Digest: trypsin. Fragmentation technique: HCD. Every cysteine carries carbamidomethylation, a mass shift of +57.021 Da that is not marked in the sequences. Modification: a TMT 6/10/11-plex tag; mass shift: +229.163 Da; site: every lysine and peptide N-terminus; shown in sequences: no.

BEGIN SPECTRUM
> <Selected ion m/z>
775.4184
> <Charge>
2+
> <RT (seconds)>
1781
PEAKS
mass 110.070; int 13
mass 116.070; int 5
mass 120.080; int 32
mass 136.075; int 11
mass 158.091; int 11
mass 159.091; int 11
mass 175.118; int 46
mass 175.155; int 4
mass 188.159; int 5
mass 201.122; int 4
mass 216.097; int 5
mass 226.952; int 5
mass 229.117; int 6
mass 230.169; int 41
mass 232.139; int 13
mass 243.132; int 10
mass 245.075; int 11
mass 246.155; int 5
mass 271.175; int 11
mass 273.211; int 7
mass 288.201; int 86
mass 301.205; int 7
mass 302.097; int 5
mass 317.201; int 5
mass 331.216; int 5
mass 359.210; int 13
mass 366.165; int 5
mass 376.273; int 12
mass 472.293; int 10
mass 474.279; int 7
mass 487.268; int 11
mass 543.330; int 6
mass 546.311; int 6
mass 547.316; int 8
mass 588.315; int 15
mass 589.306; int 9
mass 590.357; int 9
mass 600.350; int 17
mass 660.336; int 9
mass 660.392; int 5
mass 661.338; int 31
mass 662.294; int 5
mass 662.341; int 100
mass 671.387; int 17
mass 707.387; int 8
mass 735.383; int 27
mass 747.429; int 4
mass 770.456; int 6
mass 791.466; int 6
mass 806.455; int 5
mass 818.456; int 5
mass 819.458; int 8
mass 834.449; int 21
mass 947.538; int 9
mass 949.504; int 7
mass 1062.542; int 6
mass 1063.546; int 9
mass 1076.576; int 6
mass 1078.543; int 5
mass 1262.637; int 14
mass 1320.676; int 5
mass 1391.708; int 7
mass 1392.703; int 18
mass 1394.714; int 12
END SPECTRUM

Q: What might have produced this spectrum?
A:
- AGETFVLEADIR (confidence 99%)

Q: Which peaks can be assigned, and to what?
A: 175.118 (y1+ +R), 288.201 (y2+ +I), 301.205 (b1+ +A), 487.268 (b3+ +GE), 588.315 (b4+ +T), 735.383 (b5+ +F), 834.449 (b6+ +V), 947.538 (b7+ +L), 1076.576 (b8+ +E), 1262.637 (b10+ +AD), 158.091 (y1-NH3+), 271.175 (y2-NH3+), 273.211 (a1+), 707.387 (a5+), 806.455 (a6+), 120.080 (imm F), 230.169 (whole tag)

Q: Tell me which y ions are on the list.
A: y1 and y2.

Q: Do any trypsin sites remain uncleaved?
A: It has none.

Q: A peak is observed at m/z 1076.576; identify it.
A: That peak, m/z 1076.576, is b8+: the first 8 residues (AGETFVLE), charge 1+.

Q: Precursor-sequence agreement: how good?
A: Expected m/z 775.4248; deviation -8.3 ppm.